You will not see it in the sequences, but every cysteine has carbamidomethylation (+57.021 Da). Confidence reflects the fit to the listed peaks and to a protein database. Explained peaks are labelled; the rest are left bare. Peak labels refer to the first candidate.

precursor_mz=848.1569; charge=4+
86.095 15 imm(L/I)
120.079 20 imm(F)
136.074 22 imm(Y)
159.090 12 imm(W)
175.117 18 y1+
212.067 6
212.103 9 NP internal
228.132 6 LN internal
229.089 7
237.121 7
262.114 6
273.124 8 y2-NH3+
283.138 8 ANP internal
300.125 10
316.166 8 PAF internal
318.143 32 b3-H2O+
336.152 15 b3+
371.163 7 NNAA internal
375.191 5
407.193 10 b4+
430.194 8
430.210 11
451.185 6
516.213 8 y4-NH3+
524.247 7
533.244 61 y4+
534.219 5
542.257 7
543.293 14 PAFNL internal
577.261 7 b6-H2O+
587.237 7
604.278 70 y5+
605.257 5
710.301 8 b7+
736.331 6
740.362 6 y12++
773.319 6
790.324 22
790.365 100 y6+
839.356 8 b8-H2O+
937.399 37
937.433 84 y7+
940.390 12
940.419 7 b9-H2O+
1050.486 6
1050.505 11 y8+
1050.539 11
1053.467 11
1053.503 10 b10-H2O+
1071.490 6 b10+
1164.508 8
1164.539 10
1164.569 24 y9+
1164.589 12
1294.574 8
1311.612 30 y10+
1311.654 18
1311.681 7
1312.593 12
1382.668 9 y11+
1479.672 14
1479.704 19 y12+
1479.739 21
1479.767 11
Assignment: ATYATSDFTLLELNNAANPAFNLFWAGWDR
Estimated probability: 0.90
Modifications: none
Formula: C157H221N39O46
Cleavages seen: 14 of 29
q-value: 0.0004
Protein match: Protease 1 (P15636)
Position in protein: 312-341

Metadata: Organism of origin: Homo sapiens. Digestion of the proteins employed trypsin. MS/MS acquired on TripleTOF 5600.